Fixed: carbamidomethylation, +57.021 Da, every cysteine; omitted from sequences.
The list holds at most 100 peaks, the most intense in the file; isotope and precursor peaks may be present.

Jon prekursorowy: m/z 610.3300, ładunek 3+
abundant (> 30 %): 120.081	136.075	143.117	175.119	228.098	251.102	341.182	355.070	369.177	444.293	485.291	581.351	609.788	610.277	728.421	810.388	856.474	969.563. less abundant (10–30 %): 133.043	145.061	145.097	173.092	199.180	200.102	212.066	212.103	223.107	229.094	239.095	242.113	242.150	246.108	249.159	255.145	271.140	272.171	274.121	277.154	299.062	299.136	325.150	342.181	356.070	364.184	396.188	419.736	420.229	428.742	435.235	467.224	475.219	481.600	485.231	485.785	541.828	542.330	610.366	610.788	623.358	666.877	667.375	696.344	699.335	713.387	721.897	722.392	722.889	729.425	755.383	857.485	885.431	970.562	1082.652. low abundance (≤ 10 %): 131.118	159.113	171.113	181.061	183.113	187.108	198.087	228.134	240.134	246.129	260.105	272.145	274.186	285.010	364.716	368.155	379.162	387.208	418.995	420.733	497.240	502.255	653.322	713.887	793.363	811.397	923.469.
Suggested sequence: [-17.0265]-QSGLQSYLLQFHGLVR
Confidence: confident
Mods: cyclisation to pyroglutamate on the N-terminus
Elemental formula: C84H129N23O23
Monoisotopic mass: 1827.9632 Da
Precursor error: +2.7 ppm
Intensity explained: 44%
Backbone bonds with an ion: 11 of 15
Source protein: Endothelial protein C receptor (PROCR, Q9UNN8)
Organism: Homo sapiens
Labelled peaks: Imm-F = 120.081, Imm-Y = 136.075, y1 = 175.119, b2-18 = 181.061, a3 = 228.098, y2 = 274.186, a4 = 341.182, internal SYL = 364.184, y6^2 = 364.716, b4 = 369.177, internal QSY = 379.162, y7-17^2 = 420.229, y7-17^2 13C = 420.733, y7^2 = 428.742, y4 = 444.293, y8^2 = 485.291, b5 = 497.240, y9^2 = 541.828, y9^2 13C = 542.330, y5 = 581.351, y10^2 = 623.358, y11^2 = 666.877, y11^2 13C = 667.375, y12-18^2 = 721.897, y12-17^2 = 722.392, y12-17^2 13C = 722.889, y6 = 728.421, y6 13C = 729.425, y7 = 856.474, y7 13C = 857.485, y8 = 969.563, y8 13C = 970.562, y9 = 1082.652

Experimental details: The sample comes from Homo sapiens. Experimental condition: material: urine; clinical group: healthy; extract: protein fraction (ultrafiltration retentate, digested); fraction: fraction 3-5; method: LC-MS/MS, Q Exactive. Fragmentation used: HCD.